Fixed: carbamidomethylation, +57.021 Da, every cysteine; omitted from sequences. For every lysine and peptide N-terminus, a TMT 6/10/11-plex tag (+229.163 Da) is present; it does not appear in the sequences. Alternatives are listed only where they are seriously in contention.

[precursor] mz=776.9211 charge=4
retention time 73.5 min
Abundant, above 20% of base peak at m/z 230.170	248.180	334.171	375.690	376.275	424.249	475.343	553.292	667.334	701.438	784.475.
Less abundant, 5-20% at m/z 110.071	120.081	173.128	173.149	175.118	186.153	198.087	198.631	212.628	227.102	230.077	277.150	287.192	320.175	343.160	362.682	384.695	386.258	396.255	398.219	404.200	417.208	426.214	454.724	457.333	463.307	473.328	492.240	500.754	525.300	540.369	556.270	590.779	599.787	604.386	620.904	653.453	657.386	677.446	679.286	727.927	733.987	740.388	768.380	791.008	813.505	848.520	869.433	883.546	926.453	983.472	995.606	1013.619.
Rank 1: GHENTTGGQSLDNLIKVT[+79.9663]PEVK (99%)
Modified residues: phosphorylation on T18 | Elemental formula: C123[13C]12H226N32[15N]3O45P | Theoretical neutral mass: 3103.6523 Da | Precursor mass error: +1.0 ppm | Bonds covered: 14 of 21 | Species: Homo sapiens | Neutral mass: 3103.655 Da
Matched peaks:
* 376.28 = y1
* 475.34 = y2
* 604.39 = y3
* 701.44 = y4
* 287.19 = b1
* 424.25 = b2
* 212.63 = b2²⁺
* 553.29 = b3
* 277.15 = b3²⁺
* 667.33 = b4
* 334.17 = b4²⁺
* 768.38 = b5
* 384.70 = b5²⁺
* 869.43 = b6
* 926.45 = b7
* 983.47 = b8
* 492.24 = b8²⁺
* 556.27 = b9²⁺
* 599.79 = b10²⁺
* 457.33 = y2-H2O
* 784.48 = y5-H3PO4
* 883.55 = y6-H3PO4
* 620.90 = y7-H3PO4²⁺
* 677.45 = y8-H3PO4²⁺
* 733.99 = y9-H3PO4²⁺
* 791.01 = y10-H3PO4²⁺
* 848.52 = y11-H3PO4²⁺
* 375.69 = b5-H2O²⁺
* 426.21 = b6-H2O²⁺
* 454.72 = b7-H2O²⁺
* 590.78 = b10-H2O²⁺
* 396.26 = a2
* 525.30 = a3
* 740.39 = a5
* 227.10 = int. PE
* 230.08 = int. DN
* 343.16 = int. LDN
* 110.07 = H immonium
* 230.17 = intact tag

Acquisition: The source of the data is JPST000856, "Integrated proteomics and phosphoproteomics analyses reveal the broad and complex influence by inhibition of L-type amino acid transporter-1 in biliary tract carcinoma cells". The sample was sourced from Homo sapiens. Sample conditions: strain: HuCCT1; material: biliary tract cancer cells; extract: IMAC phosphopeptide enrichment. The digest was prepared with trypsin. Mass spectrometer used: Q Exactive.